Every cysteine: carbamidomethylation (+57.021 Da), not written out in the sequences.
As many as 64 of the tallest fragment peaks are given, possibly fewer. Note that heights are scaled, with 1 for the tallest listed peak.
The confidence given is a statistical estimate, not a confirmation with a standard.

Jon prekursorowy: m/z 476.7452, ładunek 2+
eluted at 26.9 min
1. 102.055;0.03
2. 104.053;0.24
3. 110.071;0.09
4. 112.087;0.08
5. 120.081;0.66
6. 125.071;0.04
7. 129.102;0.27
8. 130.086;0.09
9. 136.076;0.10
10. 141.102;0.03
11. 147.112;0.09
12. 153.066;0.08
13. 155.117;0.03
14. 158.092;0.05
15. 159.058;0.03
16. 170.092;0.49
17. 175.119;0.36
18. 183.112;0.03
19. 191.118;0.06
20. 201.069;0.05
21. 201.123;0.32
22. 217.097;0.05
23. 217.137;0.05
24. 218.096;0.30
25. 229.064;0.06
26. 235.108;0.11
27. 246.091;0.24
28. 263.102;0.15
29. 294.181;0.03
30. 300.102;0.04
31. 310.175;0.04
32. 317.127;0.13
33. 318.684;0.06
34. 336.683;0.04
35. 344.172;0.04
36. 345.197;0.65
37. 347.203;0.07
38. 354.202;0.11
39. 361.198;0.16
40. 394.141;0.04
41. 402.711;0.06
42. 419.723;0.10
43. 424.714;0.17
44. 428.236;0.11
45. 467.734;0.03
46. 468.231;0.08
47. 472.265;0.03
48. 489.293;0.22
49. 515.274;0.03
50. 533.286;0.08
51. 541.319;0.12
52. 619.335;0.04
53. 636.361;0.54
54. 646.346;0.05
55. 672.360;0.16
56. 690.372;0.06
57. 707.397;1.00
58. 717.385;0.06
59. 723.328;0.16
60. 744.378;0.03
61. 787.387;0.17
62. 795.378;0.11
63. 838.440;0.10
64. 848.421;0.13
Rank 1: NMAFKWR
How sure: very strong
Intensity explained: 52%
Observed mass: 951.476 Da
Order not fixed by the main ion series: none
Ions assigned:
y(5)+	707.40
imm F	120.08
y(4)+	636.36
y(1)+	175.12
a(2)+	218.10
b(2)+	246.09
imm M	104.05
y(3)+	489.29
y(2)+	361.20
b(3)+	317.13
y(5)++	354.20
y(6)+	838.44
y(6)++	419.72
imm R-NH3	112.09
int(AFKW)	533.29
precursor-NH3++	468.23
b(2)-NH3+	229.06
y(5)-NH3+	690.37
y(4)++	318.68
y(1)-NH3+	158.09
b(3)-NH3+	300.10
y(4)-NH3+	619.34
y(2)-NH3+	344.17
y(3)-NH3+	472.27

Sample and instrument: Organism of origin: Homo sapiens. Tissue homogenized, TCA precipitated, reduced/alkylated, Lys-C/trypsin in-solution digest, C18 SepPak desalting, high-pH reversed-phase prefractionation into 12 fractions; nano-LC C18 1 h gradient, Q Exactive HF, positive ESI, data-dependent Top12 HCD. Proteins were digested with trypsin. The peptide ions were fragmented by HCD.